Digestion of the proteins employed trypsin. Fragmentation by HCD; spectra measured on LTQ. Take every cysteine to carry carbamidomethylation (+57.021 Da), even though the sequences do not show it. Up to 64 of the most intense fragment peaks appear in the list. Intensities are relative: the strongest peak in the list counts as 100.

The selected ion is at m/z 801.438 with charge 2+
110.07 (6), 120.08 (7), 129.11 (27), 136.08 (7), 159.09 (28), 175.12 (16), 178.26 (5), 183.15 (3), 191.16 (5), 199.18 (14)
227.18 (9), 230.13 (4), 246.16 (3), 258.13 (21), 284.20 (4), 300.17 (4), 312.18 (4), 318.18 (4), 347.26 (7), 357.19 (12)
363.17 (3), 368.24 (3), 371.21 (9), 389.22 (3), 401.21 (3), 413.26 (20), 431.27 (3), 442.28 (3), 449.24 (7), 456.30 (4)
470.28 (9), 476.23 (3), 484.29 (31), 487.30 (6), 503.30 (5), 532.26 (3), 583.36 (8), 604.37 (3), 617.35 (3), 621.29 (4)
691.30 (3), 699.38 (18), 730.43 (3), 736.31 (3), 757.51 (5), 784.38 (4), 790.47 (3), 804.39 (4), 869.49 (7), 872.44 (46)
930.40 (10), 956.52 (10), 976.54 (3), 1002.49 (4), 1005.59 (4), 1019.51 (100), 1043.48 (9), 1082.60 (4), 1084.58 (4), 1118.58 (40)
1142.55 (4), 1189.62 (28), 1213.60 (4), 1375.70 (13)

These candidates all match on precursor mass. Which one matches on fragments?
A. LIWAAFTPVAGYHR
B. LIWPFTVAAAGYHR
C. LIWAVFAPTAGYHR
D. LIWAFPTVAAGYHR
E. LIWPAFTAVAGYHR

C, namely LIWAVFAPTAGYHR. Matched b and y ions by option: 9 for A, 7 for B, 14 for C, 9 for D and 7 for E.

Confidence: 0.99
Peak identities: 110.07: immonium H, 120.08: immonium F, 136.08: immonium Y, 159.09: immonium W, 175.12: y1+, 199.18: a2+, 227.18: b2+, 230.13: internal-WA-CO, 258.13: internal-WA, 300.17: internal-IW, 312.18: y2+, 318.18: internal-AVF, 357.19: internal-WAV, 371.21: internal-IWA, 389.22: internal-AVFA, 401.21: y7++, 413.26: b3+, 456.30: a4+, 470.28: internal-IWAV, 484.29: b4+, 532.26: y4+, 583.36: b5+, 730.43: b6+, 784.38: y7-NH3+, 872.44: y8+, 1002.49: y9-NH3+, 1019.51: y9+, 1118.58: y10+, 1189.62: y11+, 1375.70: y12+